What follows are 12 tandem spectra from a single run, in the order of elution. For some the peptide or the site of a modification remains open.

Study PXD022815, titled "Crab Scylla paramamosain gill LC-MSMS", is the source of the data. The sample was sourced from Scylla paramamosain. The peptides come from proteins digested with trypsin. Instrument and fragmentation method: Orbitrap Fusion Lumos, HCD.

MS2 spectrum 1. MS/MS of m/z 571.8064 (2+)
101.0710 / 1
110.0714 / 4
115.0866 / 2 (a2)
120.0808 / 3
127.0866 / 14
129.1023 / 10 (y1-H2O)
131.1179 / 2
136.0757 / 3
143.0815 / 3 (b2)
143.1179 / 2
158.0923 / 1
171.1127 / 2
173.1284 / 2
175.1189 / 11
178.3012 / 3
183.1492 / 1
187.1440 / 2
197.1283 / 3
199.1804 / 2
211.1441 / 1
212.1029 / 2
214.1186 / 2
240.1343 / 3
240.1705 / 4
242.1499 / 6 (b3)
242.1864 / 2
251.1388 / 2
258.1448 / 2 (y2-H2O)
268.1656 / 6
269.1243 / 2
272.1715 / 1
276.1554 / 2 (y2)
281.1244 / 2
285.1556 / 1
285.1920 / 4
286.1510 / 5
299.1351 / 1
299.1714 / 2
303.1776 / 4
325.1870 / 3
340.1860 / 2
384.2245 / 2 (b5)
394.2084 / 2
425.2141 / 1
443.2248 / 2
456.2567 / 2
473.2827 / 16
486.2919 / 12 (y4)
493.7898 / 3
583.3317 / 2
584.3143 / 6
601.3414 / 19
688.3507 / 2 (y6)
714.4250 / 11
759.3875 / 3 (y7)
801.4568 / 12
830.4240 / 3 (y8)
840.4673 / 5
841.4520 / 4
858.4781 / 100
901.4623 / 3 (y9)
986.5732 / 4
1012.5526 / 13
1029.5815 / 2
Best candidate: AAVAAASDPLEK (confidence 90%)
Monoisotopic mass: 1141.5979 Da | Precursor mass error: +0.3 ppm | Intensity explained: 14% | Residues the ladder does not order: S7-D8, P9-L10, E11-K12

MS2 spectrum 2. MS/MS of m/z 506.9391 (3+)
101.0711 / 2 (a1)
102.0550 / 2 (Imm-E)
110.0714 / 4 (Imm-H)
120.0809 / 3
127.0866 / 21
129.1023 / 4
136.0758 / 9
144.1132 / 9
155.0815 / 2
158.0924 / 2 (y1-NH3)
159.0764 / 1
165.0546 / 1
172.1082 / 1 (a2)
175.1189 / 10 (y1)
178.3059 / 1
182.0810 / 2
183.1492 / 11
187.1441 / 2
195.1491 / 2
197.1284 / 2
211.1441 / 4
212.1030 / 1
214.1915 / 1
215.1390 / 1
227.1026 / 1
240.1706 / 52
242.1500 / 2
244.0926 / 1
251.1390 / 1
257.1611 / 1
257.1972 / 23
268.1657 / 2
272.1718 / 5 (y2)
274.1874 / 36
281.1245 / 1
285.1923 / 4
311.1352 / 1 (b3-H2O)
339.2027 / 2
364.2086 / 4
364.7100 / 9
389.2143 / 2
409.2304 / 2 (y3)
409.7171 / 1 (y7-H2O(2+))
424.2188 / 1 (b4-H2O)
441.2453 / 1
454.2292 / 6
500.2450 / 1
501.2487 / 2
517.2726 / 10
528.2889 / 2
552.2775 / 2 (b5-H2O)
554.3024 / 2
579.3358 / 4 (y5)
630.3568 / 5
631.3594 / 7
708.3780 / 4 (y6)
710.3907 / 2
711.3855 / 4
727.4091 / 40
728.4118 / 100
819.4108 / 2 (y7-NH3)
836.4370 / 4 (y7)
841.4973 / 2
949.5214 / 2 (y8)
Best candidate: QAEIQIQEGLHPR (confidence 90%)
Monoisotopic mass: 1517.7950 Da | Precursor mass error: +0.3 ppm | Intensity explained: 11% | Residues the ladder does not order: Q1-Q5, G9-L10

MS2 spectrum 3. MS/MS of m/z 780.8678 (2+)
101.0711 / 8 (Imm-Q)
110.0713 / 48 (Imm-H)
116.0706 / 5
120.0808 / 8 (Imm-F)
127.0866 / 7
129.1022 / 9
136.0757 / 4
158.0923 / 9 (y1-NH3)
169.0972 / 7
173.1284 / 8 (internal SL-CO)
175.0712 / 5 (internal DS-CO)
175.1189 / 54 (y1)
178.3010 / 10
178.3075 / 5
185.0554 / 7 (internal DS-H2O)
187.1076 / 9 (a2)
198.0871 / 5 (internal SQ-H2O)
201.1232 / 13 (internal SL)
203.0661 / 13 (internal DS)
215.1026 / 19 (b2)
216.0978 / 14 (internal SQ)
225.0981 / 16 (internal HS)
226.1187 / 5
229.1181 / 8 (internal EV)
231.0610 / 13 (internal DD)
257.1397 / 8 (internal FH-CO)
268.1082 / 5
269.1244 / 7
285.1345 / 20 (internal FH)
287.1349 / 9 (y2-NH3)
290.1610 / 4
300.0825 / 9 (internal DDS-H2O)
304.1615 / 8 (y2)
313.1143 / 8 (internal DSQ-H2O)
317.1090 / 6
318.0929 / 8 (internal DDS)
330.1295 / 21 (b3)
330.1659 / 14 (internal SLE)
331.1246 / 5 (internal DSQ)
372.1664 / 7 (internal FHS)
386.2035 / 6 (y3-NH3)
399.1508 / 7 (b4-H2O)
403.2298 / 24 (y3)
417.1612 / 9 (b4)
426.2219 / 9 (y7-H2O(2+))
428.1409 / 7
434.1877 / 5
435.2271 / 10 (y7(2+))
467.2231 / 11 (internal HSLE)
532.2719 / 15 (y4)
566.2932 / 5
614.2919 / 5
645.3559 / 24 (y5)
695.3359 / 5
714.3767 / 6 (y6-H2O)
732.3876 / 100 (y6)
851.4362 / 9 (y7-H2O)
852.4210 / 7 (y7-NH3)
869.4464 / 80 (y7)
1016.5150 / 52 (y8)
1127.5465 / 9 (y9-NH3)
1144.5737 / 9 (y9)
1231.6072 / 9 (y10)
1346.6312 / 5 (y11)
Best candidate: VDDSQFHSLEVER (confidence 99%)
Monoisotopic mass: 1559.7216 Da | Precursor mass error: -0.4 ppm | Intensity explained: 88% | Residues the ladder does not order: V1-D2

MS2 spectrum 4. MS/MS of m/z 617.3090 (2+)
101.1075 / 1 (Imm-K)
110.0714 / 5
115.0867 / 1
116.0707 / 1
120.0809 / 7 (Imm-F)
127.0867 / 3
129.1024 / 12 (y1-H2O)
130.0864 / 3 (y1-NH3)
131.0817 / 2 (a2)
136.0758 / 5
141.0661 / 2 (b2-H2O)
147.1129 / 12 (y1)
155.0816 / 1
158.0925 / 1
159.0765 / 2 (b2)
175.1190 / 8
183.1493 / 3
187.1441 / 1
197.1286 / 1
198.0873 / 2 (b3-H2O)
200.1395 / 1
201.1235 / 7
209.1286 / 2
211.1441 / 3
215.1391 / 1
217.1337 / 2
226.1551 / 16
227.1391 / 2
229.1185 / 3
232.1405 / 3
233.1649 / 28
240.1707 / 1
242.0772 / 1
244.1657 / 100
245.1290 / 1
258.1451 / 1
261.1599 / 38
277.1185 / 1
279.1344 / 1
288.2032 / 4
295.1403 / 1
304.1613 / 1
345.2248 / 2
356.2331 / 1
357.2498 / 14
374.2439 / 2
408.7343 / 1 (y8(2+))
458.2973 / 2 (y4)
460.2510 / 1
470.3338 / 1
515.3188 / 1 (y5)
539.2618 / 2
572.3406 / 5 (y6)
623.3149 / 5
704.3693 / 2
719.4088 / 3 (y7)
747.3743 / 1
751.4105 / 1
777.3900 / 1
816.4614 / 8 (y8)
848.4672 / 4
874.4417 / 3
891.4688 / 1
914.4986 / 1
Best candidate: GTGSDPFGGPTIK (confidence 90%)
Monoisotopic mass: 1232.6037 Da | Precursor mass error: -0.2 ppm | Intensity explained: 17% | Residues the ladder does not order: G1-T2, G3-D5, P10-I12

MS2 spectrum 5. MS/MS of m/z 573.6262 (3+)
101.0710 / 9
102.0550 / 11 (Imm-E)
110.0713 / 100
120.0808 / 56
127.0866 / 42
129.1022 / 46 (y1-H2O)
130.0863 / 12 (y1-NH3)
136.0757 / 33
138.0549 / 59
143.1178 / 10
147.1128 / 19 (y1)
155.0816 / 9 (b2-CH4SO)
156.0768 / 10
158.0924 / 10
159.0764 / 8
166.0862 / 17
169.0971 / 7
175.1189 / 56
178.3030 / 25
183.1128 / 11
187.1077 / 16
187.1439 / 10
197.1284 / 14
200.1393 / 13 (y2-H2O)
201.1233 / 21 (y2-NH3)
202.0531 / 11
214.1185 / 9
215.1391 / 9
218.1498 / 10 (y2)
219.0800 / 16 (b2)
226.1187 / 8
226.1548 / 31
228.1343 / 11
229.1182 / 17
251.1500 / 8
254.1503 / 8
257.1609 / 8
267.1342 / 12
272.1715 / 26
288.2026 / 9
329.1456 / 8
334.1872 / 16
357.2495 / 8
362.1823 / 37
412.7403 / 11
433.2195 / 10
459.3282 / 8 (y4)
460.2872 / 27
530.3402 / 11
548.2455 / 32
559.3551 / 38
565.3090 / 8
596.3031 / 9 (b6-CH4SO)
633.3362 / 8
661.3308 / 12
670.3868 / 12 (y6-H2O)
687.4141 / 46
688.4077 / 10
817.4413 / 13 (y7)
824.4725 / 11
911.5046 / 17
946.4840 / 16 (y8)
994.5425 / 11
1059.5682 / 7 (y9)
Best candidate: AM[Oxidation]LDVNLEENDKIAK (confidence 90%)
Monoisotopic mass: 1717.8557 Da | Precursor mass error: +0.7 ppm | Intensity explained: 18% | Residues the ladder does not order: A1-M2, L3-N6, E9-D11, K12-I13

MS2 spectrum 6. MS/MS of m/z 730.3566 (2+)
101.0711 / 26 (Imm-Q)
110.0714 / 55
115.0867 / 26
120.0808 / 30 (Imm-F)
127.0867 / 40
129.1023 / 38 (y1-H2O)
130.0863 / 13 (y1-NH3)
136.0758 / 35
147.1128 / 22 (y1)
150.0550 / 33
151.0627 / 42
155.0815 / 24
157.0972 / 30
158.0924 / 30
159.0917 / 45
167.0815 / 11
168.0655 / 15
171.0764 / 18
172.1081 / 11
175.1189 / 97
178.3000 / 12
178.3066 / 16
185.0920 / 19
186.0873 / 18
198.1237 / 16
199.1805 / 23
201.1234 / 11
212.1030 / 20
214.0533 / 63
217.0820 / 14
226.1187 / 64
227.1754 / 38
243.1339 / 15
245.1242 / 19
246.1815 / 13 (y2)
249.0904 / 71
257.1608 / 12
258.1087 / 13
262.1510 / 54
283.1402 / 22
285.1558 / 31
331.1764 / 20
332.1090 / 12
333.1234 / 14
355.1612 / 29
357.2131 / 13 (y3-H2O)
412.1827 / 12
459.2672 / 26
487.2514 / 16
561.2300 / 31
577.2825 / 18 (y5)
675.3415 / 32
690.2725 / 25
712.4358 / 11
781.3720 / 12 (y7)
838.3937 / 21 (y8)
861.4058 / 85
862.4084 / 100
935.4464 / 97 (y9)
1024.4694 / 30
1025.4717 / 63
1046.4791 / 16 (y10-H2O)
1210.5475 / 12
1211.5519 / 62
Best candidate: IGPQEPGGFSDEVK (confidence 90%)
Monoisotopic mass: 1458.6991 Da | Precursor mass error: -0.3 ppm | Intensity explained: 16% | Residues the ladder does not order: I1-E5, G8-F9, S10-E12

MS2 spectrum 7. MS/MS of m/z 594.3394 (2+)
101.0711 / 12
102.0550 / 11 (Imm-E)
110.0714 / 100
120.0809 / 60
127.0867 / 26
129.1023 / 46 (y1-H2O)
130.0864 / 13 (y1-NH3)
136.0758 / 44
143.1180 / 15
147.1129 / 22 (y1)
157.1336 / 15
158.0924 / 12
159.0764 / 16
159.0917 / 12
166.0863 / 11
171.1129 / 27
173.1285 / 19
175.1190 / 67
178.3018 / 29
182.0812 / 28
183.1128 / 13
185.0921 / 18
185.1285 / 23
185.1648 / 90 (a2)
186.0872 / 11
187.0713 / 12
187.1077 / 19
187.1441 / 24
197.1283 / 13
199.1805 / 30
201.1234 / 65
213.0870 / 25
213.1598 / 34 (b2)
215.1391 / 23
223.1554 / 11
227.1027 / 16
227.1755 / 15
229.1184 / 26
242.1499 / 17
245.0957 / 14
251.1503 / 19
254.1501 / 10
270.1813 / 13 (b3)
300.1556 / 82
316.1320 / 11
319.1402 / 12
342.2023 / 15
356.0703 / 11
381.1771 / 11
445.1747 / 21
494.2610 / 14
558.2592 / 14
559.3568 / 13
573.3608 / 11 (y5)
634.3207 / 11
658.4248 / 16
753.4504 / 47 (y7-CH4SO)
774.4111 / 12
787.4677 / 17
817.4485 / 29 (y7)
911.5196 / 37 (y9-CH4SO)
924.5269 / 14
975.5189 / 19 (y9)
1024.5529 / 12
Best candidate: IVGTPM[Oxidation]AELLK (confidence 90%)
Monoisotopic mass: 1186.6631 Da | Precursor mass error: +0.9 ppm | Intensity explained: 24% | Residues the ladder does not order: I1-V2, P5-M6, A7-L10

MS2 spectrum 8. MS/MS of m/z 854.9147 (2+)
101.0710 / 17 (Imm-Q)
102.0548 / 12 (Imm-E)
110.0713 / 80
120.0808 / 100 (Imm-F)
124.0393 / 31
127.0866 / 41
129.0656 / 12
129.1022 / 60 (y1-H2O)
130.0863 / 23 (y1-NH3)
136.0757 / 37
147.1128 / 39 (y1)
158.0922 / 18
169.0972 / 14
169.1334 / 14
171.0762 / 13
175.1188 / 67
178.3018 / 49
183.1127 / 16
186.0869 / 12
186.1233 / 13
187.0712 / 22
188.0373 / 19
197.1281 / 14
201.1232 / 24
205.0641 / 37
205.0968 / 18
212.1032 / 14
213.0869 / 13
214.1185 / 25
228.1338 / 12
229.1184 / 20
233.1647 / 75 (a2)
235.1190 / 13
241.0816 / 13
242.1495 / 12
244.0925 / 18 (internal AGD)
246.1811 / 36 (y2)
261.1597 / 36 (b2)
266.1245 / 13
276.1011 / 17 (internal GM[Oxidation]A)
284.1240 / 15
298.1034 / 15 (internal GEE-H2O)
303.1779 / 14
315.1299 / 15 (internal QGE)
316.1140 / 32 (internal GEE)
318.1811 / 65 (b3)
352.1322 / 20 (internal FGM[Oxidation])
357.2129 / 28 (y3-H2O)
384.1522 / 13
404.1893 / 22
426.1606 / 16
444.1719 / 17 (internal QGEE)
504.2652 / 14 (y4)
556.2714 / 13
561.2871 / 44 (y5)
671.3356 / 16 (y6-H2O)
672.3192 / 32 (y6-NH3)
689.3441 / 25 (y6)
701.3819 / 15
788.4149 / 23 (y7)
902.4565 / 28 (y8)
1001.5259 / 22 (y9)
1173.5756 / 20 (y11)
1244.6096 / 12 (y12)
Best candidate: LFGM[Oxidation]AGDVNVQGEEVK (confidence 99%)
Monoisotopic mass: 1707.8138 Da | Precursor mass error: +0.6 ppm | Intensity explained: 52% | Residues the ladder does not order: L1-F2, G6-D7

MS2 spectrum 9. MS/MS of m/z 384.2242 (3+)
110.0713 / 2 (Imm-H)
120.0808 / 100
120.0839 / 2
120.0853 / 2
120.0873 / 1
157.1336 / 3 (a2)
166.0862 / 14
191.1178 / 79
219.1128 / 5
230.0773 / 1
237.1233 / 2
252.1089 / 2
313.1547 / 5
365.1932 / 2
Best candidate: ALNDLLNHIK (confidence 60%)

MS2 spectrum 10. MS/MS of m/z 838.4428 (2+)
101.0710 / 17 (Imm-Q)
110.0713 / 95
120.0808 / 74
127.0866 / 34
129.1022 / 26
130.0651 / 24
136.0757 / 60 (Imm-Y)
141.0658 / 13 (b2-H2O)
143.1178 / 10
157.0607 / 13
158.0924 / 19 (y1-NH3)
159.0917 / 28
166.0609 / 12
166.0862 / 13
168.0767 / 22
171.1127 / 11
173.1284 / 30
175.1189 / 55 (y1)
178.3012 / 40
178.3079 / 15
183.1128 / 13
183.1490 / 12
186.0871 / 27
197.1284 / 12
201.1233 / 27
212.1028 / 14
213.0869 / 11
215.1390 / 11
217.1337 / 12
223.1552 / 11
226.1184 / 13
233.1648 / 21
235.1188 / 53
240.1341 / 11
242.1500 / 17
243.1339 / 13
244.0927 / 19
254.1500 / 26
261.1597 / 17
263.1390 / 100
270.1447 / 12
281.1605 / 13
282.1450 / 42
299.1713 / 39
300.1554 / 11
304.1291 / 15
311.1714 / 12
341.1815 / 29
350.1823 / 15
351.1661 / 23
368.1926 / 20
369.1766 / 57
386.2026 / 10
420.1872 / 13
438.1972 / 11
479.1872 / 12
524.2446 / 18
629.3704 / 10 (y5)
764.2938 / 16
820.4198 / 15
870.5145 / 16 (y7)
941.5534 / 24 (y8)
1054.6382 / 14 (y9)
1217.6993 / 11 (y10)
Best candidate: GTQGDYLALQLVQNR (confidence 90%)
Monoisotopic mass: 1674.8689 Da | Precursor mass error: +1.3 ppm | Intensity explained: 16% | Residues the ladder does not order: G1-D5, L9-Q10, L11-N14

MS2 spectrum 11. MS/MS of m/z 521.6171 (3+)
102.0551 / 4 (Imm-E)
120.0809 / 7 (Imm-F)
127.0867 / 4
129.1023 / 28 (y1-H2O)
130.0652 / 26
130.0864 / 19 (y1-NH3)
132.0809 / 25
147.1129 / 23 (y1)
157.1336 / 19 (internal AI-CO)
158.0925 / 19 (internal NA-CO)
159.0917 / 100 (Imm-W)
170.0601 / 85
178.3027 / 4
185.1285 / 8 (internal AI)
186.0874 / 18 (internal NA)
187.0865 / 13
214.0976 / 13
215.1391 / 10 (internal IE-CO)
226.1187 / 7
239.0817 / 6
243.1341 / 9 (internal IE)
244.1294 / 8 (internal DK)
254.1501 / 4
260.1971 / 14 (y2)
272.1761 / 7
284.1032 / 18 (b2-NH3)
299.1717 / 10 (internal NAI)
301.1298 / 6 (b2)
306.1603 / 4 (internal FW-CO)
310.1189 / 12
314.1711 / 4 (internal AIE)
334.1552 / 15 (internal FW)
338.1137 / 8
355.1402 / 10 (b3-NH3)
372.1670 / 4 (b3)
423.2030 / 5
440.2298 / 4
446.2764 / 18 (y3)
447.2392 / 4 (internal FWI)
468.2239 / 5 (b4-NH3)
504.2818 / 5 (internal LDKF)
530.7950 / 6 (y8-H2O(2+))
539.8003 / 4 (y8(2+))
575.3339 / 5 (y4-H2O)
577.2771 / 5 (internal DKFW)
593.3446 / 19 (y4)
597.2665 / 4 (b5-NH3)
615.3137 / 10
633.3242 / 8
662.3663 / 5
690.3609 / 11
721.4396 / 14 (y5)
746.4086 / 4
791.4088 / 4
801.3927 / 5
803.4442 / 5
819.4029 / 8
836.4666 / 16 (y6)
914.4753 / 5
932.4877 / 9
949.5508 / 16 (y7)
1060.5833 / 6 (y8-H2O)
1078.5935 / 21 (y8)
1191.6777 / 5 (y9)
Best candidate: WNAIELDKFWIK (confidence 99%)
Monoisotopic mass: 1561.8293 Da | Precursor mass error: +0.1 ppm | Intensity explained: 63% | Residues the ladder does not order: W1-N2

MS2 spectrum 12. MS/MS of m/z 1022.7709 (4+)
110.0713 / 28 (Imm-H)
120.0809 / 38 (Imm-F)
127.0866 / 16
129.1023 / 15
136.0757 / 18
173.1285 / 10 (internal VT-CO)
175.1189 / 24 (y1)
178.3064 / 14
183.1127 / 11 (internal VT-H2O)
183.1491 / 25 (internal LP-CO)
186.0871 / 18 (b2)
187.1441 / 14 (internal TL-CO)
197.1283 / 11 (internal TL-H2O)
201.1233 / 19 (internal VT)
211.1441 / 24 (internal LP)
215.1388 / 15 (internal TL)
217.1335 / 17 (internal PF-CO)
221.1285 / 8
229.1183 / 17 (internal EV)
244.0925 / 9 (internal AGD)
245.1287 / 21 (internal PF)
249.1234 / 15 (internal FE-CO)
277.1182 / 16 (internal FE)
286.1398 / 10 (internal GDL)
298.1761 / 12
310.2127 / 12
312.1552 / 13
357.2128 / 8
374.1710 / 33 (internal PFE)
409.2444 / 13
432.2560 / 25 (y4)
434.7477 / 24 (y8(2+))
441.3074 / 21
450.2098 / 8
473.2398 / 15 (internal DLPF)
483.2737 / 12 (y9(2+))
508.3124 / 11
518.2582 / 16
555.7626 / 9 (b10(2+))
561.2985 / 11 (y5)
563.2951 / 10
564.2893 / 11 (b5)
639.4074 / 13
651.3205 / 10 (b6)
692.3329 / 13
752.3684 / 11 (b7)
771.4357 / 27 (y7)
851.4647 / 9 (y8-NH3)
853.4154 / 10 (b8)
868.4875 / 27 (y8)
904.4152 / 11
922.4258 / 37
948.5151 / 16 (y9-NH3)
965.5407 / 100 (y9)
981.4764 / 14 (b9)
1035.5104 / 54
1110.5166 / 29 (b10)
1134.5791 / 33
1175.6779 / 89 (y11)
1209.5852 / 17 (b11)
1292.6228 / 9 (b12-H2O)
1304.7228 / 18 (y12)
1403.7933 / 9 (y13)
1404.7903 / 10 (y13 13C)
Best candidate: GQIQHSTTQEVTLTAGDLPFEVANM[Oxidation]VEPLPPPIEGTVR (confidence 90%)
Monoisotopic mass: 4087.0572 Da | Precursor mass error: -0.7 ppm | Intensity explained: 71% | Residues the ladder does not order: G1-Q2, I3-H5, T12-M25, P28-L29, P32-I33, G35-V37